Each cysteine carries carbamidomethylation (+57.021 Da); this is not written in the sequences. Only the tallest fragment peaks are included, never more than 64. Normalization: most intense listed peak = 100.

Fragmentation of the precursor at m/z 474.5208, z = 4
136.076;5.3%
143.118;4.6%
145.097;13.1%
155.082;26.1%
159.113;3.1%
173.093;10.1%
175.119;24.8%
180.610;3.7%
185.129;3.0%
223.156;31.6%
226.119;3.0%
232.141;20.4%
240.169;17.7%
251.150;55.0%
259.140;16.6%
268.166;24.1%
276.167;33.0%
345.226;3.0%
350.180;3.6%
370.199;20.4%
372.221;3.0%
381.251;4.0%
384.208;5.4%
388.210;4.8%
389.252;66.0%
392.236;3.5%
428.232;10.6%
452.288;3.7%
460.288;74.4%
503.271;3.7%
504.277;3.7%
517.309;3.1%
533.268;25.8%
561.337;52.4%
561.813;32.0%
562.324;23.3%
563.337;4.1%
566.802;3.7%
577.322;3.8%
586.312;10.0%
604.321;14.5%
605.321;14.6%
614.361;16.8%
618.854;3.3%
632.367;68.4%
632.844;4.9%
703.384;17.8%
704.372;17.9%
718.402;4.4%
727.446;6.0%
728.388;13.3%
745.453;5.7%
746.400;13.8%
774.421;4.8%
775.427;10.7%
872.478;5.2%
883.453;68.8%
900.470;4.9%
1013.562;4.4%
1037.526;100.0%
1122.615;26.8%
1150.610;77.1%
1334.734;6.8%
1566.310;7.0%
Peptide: HLHATSVHPGIIATALTR
ID confidence: 99%
Molecular formula: C84H139N27O23
Precursor error: +0.2 ppm
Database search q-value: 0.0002
Neutral mass: 1894.054 Da
Order not fixed by the main ion series: H1-L2, A4-V7, P9-G10
Fragment annotation: {"145.097": "int AT-CO", "155.082": "int PG", "173.093": "int AT", "175.119": "y1", "185.129": "int IA", "223.156": "a2", "251.150": "b2", "259.140": "y2-NH3", "268.166": "int PGI", "276.167": "y2", "370.199": "b3-H2O", "372.221": "y3-NH3", "381.251": "int PGII", "384.208": "b11+++", "388.210": "b3", "389.252": "y3", "452.288": "int PGIIA", "460.288": "y4", "561.337": "y5", "566.802": "b11-H2O++", "614.361": "y6-H2O", "632.367": "y6", "718.402": "b14++", "727.446": "y7-H2O", "728.388": "b7-H2O", "745.453": "y7", "746.400": "b7", "883.453": "b8", "1037.526": "b10", "1122.615": "a11", "1150.610": "b11", "1334.734": "b13"}

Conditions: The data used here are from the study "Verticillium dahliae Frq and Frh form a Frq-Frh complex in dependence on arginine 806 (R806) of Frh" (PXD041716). Sample organism: Verticillium dahliae JR2. Conditions of this sample: strain: JR2; material: mycelium; medium: simulated xylem medium; time: 2 days; extract: GFP pull-down eluate. enzyme=trypsin. Source instrument: Q Exactive HF. Peaks come from MaxQuant's processed lists, in which most multiply charged fragments are given as 1+.